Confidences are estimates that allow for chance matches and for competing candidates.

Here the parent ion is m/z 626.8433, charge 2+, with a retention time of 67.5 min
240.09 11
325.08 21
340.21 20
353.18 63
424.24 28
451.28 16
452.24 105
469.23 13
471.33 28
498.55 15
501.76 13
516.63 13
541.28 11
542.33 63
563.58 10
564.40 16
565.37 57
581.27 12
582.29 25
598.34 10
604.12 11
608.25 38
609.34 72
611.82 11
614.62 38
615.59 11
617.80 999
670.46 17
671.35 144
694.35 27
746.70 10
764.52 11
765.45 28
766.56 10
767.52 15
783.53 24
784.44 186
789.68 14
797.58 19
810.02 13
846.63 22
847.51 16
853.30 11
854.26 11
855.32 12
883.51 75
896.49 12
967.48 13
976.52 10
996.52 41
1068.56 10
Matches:
- QQIVLEAMANK(+8), probability 0.99
Monoisotopic mass: 1251.6737 Da | Intensity explained: 75% | Protein: Cell envelope-related transcriptional attenuator (NWMN_2211, A0A0H3KIE3) | Measured neutral mass: 1251.672 Da | Residues the ladder does not order: A9-K11
Peaks accounted for: y3 at 340.21, b3-17 at 353.18, b4-17 at 452.24, y4 at 471.33, y5 at 542.33, b5-17 at 565.37, b5 at 582.29, prec-18^2 at 617.80, y6 at 671.35, b6-17 at 694.35, b7-17 at 765.45, b7-17+i at 766.56, y7 at 784.44, y8 at 883.51, y9 at 996.52

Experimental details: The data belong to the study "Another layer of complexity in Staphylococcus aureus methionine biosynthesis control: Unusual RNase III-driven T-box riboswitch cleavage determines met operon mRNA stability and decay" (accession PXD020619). The sample originates from Staphylococcus aureus subsp. aureus str. Newman. enzyme=trypsin. Fragmentation = CID. Fragment tolerance: 0.5 m/z.